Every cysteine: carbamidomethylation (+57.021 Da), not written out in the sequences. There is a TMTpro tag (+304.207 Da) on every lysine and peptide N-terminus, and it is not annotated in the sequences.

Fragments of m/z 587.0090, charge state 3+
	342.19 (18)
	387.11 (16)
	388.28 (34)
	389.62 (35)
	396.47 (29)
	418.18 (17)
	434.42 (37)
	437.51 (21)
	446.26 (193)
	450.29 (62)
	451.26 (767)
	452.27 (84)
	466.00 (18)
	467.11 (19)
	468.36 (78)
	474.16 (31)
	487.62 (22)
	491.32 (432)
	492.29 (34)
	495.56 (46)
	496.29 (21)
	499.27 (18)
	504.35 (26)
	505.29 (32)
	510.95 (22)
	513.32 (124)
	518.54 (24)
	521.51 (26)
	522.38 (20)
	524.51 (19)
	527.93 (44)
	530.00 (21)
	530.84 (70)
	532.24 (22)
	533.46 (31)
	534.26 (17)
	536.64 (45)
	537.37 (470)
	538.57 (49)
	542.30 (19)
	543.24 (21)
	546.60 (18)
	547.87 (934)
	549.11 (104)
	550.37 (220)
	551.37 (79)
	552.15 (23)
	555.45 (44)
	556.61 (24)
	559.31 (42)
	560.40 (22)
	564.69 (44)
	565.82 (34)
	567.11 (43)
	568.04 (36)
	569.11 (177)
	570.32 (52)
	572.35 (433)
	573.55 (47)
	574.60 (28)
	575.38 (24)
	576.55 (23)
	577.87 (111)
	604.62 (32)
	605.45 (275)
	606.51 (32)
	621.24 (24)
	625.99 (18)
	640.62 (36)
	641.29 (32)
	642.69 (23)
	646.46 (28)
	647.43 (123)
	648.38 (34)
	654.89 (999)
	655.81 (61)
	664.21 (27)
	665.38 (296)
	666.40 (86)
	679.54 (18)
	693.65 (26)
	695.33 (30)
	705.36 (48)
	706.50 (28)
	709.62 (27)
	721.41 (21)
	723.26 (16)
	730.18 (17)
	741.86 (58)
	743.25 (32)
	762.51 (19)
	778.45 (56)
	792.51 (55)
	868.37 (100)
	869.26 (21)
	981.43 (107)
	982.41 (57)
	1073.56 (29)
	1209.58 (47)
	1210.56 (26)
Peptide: EN[Deamidated]GVYLIDVK
Posterior probability: 95%
Alternatives: -
Modifications: deamidation on N2 | Calculated monoisotopic mass: 1758.0060 Da | Error: -0.5 ppm | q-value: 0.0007 | Protein match: Filamin-A (FLNA, P21333) | Protein positions: 2396-2405 | Species: Homo sapiens | Observed mass: 1758.005 Da
Peak assignments:
y(1)	451.26
y(2)	550.37
y(3)	665.38
y(4)	778.45
y(5)++	446.26
b(4)	705.36
b(5)	868.37
b(6)	981.43
b(6)++	491.32
b(7)++	547.87
b(8)	1209.58
b(8)++	605.45
b(9)++	654.89
y(3)-H2O	647.43
y(1) 13C	452.27
y(2) 13C	551.37
y(3) 13C	666.40
b(4) 13C	706.50
b(5) 13C	869.26
b(6) 13C	982.41
b(8) 13C	1210.56

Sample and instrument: In terms of species, the sample is from Homo sapiens. The sample: material: retina (macular punch inferior to fovea); mixed in multiplex: post-mortem interval 12 h and 18 h, 7 donors; fraction: high pH fraction 25% acetonitrile. The digesting enzyme was trypsin. The instrument was Orbitrap Eclipse, and the fragmentation method was CID. Fragment m/z values are accurate only to about 0.5.